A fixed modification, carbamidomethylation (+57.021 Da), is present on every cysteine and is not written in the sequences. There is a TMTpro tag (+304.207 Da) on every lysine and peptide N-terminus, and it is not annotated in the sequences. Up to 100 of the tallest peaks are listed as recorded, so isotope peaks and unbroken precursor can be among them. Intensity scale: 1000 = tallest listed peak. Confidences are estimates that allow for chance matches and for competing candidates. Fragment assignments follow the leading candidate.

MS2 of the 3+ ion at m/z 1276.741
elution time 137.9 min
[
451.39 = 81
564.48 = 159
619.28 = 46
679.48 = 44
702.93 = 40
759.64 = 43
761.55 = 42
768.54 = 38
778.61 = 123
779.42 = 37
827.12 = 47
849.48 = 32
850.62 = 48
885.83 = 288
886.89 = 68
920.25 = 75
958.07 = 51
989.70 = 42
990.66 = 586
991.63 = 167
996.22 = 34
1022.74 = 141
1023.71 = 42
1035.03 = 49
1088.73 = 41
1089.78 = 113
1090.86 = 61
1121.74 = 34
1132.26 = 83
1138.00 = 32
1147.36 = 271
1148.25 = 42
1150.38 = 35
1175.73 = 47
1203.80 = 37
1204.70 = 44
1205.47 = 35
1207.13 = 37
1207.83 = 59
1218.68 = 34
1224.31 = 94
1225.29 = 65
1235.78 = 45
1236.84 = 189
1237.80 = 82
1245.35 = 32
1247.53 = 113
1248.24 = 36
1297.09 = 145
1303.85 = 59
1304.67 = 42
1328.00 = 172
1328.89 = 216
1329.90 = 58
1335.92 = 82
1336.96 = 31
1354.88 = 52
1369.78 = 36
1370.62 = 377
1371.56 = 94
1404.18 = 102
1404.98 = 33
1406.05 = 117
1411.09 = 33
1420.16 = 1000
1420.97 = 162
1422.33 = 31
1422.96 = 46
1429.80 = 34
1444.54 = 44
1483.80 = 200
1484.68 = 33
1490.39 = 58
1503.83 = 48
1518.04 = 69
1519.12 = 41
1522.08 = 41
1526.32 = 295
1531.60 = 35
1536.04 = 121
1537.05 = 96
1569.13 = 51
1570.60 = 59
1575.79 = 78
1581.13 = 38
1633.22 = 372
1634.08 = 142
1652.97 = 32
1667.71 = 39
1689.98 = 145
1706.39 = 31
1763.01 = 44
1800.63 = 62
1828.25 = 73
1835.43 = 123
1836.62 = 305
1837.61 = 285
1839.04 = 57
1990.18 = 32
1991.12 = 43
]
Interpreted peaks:
m/z 451.39: y1
m/z 564.48: y2
m/z 679.48: y3
m/z 768.54: b9(2+)
m/z 778.61: y4
m/z 779.42: y4 M+1
m/z 827.12: y9(2+)
m/z 850.62: b2
m/z 920.25: y11(2+)
m/z 990.66: y6
m/z 991.63: y6 M+1
m/z 1022.74: b4
m/z 1023.71: b4 M+1
m/z 1088.73: b15(2+)
m/z 1089.78: y7
m/z 1090.86: y7 M+1
m/z 1121.74: b5
m/z 1147.36: y15(2+)
m/z 1203.80: y16(2+)
m/z 1236.84: b6
m/z 1237.80: b6 M+1
m/z 1247.53: y17(2+)
m/z 1297.09: y18(2+)
m/z 1335.92: b7
m/z 1336.96: b7 M+1
m/z 1370.62: b17(2+)
m/z 1404.18: y20(2+)
m/z 1420.16: b18(2+)
m/z 1422.96: b8
m/z 1518.04: b9-18
m/z 1519.12: b9-18 M+1
m/z 1522.08: y8
m/z 1526.32: b20(2+)
m/z 1536.04: b9
m/z 1537.05: b9 M+1
m/z 1633.22: b22(2+)
m/z 1839.04: y11
m/z 1990.18: b13
m/z 1991.12: b13 M+1
Leading candidate: LKGDVDVSLPEVEGEMKVPDVDIK
Confidence: high, 99%
Monoisotopic mass: 3827.1748 Da; Bond coverage: 16 of 23; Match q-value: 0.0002; From protein: Neuroblast differentiation-associated protein AHNAK (AHNAK, Q09666); Protein's organism: Homo sapiens; Neutral mass: 3827.201 Da

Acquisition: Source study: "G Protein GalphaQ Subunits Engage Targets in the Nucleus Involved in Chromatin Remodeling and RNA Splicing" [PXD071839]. The material is from Homo sapiens. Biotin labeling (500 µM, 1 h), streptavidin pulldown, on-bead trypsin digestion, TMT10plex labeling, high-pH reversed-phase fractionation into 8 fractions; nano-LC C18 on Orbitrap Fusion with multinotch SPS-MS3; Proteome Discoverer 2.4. Sample details: strain: HEK293A; material: cells; extract: streptavidin pulldown of biotinylated proteins; multiplexed conditions: Galphaq(Q209L)-TurboID, Galphaq(wild type)-TurboID, TurboID-CaaX control. Protease for the digest: trypsin. Spectra were recorded on Orbitrap Fusion using CID fragmentation. Fragments were measured at unit resolution, so match them within 0.5 m/z.